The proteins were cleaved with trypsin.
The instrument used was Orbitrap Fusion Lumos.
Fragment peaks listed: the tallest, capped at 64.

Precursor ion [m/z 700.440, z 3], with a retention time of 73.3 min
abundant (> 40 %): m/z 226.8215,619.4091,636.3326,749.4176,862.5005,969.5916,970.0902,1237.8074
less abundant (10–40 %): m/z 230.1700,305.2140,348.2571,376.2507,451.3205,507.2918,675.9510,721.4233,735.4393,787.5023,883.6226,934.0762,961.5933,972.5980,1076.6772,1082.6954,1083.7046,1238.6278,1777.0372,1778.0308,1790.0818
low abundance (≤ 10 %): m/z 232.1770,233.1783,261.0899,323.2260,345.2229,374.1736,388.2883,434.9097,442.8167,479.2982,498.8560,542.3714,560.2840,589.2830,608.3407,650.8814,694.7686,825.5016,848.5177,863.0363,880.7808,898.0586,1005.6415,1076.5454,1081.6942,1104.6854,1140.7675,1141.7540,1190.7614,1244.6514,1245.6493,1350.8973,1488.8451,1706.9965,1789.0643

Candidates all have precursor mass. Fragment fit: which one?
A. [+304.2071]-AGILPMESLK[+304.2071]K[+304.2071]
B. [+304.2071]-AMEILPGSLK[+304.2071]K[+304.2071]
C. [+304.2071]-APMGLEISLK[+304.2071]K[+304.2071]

The answer is B. Matched b and y ions per candidate: 5 for A, 14 for B and 5 for C.

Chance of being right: 0.99
What each peak is:
m/z 749.4176: b4
m/z 619.4091: y6++
m/z 1237.8074: y6
m/z 636.3326: b3
m/z 862.5005: b5
m/z 376.2507: b1
m/z 451.3205: y1
m/z 305.2140: whole tag
m/z 507.2918: b2
m/z 721.4233: a4
m/z 883.6226: y2
m/z 675.9510: y7++
m/z 787.5023: internal PGSLK[+304.2071]
m/z 348.2571: a1
m/z 1350.8973: y7
m/z 374.1736: internal MEI
m/z 261.0899: internal ME
m/z 694.7686: parent-NH3+++
m/z 542.3714: y4++
m/z 498.8560: y3++
m/z 608.3407: a3
m/z 479.2982: a2
m/z 1140.7675: y5